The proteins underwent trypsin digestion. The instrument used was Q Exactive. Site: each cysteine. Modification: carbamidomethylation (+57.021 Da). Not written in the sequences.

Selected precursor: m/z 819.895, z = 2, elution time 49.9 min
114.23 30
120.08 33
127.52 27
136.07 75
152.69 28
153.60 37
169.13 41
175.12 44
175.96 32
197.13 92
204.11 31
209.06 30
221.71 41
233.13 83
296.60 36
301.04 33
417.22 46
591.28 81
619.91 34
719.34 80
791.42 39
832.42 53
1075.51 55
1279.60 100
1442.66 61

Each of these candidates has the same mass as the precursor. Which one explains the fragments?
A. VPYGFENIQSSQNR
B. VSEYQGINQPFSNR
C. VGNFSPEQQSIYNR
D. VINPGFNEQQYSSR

Choice A, VPYGFENIQSSQNR. Matched ions (b and y): 9 for A, 1 for B, 1 for C and 1 for D.

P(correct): 99%
Matched peaks: 1279.60 (y11); 197.13 (b2); 591.28 (y5); 719.34 (y6); 136.07 (immonium Y); 1442.66 (y12); 1075.51 (y9); 832.42 (y7); 417.22 (b4); 175.12 (y1); 169.13 (a2); 120.08 (immonium F)